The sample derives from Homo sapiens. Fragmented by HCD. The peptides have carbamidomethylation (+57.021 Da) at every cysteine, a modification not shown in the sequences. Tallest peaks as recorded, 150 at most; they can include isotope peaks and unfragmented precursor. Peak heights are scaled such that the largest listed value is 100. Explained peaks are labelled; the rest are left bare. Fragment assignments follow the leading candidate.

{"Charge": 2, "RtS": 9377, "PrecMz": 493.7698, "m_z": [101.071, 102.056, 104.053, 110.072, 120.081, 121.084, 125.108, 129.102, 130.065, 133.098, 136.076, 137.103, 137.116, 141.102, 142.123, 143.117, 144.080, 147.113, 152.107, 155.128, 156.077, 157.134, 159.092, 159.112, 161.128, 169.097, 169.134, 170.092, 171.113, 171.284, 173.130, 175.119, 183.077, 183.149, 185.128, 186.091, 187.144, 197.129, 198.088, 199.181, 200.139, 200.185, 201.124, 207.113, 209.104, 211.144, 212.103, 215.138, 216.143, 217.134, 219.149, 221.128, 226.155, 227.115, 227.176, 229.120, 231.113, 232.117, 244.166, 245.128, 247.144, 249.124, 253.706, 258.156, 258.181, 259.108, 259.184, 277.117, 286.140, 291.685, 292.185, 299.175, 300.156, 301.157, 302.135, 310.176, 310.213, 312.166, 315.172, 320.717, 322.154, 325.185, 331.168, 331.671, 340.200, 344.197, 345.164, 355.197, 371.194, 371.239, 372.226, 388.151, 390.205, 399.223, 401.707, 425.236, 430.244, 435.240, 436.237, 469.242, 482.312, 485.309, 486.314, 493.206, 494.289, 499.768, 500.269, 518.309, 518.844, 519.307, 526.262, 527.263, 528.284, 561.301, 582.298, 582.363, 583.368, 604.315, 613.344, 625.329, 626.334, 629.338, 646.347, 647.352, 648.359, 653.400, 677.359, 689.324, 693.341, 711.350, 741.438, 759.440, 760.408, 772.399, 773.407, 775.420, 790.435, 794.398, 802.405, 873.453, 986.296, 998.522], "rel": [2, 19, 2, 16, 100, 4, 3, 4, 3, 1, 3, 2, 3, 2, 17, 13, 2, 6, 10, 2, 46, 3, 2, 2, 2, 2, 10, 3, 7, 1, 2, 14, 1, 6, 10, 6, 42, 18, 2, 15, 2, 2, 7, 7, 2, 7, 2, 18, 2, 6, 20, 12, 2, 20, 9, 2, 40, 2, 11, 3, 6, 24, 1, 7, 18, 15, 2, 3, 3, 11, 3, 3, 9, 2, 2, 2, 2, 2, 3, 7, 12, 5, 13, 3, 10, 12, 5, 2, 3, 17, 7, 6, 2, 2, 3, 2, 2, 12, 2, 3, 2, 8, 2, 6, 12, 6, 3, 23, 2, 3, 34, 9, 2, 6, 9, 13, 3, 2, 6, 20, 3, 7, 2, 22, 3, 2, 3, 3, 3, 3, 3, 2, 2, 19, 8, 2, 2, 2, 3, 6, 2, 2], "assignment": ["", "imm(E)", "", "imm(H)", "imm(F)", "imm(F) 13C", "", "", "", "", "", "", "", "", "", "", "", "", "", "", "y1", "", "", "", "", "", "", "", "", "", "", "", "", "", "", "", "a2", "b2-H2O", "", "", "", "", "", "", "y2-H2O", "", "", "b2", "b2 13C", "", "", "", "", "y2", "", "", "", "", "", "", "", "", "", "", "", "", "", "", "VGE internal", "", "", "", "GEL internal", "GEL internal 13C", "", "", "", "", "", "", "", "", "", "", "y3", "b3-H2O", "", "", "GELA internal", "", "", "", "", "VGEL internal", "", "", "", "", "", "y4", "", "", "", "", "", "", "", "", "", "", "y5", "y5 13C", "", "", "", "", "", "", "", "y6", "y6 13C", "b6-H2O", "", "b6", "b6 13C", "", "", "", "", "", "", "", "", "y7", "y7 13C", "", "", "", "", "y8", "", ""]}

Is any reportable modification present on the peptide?
No modification to report.

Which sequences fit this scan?
1) LTFVGELAH, 0.99

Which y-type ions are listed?
y1, y2, y3, y4, y5, y6, y7 and y8.

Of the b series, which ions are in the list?
b2 and b6.

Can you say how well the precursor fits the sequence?
Taking 493.7689 as the calculated m/z, the error equals +1.8 ppm.

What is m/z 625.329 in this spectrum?
Ion: y6. m/z: 625.329. Corresponds to the last 6 residues (VGELAH), charge 1+.